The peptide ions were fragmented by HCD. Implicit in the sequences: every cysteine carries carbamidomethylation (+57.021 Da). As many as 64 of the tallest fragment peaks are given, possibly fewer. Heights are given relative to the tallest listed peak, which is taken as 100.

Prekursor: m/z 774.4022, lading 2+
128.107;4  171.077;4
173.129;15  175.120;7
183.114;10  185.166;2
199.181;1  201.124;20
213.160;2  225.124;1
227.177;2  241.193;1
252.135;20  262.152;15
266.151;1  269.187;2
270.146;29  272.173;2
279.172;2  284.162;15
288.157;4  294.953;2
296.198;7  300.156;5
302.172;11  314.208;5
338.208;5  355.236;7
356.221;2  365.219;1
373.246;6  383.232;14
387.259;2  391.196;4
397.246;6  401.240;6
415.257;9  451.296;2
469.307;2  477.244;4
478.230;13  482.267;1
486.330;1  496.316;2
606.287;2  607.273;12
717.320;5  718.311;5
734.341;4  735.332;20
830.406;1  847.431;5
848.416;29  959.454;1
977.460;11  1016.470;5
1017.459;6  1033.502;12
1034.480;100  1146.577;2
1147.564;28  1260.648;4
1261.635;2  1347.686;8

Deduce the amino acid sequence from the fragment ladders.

For precursor m/z 774.4022 and charge 2+: neutral mass 1546.790 Da.

From a start of water plus a proton (19.018), the y ions read from the C-terminal end:
y1 175.120: +156.102 = R
y2 262.152: +87.032 = S
y3 391.196: +129.044 = a mass that would fit E
y4 478.230: +87.034 = S
y5 607.273: +129.043 = E
y6 735.332: +128.059 = Q
y7 848.416: +113.084 = L/I
y8 977.460: +129.044 = E
y9 1034.480: +57.020 = G
y10 1147.564: +113.084 = L/I
y11 1260.648: +113.084 = L/I
y12 1347.686: +87.038 = S
What remains between the final y ion and the whole peptide (MH+)? 200.11 = a gap consistent with L/I + S, or T + V

b series read N-terminus first; origin at a proton (1.007):
b2 201.124: +200.117 = a gap consistent with L/I + S, or T + V
b3 288.157: +87.033 = S
b4 401.240: +113.083 = L/I

That gives [200.117 Da]SLLGELQES[129.044 Da]SR; these steps do not settle the rest. Read L as L or I.

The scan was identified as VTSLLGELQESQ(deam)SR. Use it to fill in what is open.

VT weighs 200.116, for the gap of 200.117.
Q(deam) weighs 129.043, for the gap of 129.044.
Calculated mass 1546.784 Da; observed 1546.790 Da.

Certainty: 98%
Peak labels: a2 173.129, y1 175.120, b2-H2O 183.114, LL-CO internal 199.181, b2 201.124, LL internal 227.177, y2 262.152, b3-H2O 270.146, TSL-H2O internal 284.162, b3 288.157, SLL-H2O internal 296.198, LGE internal 300.156, TSL internal 302.172, SLL internal 314.208, a4 373.246, b4-H2O 383.232, y3 391.196, b4 401.240, TSLL internal 415.257, y4 478.230, b5-H2O 496.316, y5 607.273, y6-H2O 717.320, y6-NH3 718.311, y6 735.332, y7-H2O 830.406, y7 848.416, y8-H2O 959.454, y8 977.460, y9-H2O 1016.470, y9-NH3 1017.459, y9 1034.480, y10 1147.564, y11 1260.648, y12 1347.686